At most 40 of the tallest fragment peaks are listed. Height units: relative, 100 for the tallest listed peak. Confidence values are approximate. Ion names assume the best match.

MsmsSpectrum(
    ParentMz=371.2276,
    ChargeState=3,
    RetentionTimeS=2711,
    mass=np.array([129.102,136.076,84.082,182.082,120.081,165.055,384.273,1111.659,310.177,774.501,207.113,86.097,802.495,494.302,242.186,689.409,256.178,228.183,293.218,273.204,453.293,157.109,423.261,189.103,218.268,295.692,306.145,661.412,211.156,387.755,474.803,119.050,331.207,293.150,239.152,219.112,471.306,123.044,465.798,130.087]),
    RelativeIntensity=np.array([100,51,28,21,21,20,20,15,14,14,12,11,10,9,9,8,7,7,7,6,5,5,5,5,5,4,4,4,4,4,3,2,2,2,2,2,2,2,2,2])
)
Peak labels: 182.082 y1 +Y, 310.177 y2 +K, 423.261 y3 +L, 494.302 y4 +A, 256.178 b2 +RV, 384.273 b3 +K, 471.306 b4 +S, 689.409 b6 +FA, 802.495 b7 +L, 465.798 b8++ +K, 293.150 y2-NH3, 239.152 b2-NH3, 453.293 b4-H2O, 228.183 a2, 661.412 a6, 774.501 a7, 1111.659 precursor, 219.112 internal-FA, 242.186 internal-LK, 306.145 internal-SFA, 84.082 imm K-NH3, 86.097 imm L/I, 120.081 imm F, 136.076 imm Y
Assignment: RVKSFALKY
Probability correct: 99%
Other candidates: none found
Mods: none; Monoisotopic mass: 1110.6550 Da; Precursor mass error: +5.4 ppm; Cleavages seen: 7 of 8; Protein match: Retinoblastoma-like protein 1 (RBL1, P28749); Location: 941-949; Protein's organism: Homo sapiens; Precursor neutral mass: 1110.661 Da

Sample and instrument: Sample from Homo sapiens. The sample: extract: MHC class I immunoprecipitated peptides. The workflow contained no protease digestion step. The data come from orbitrap.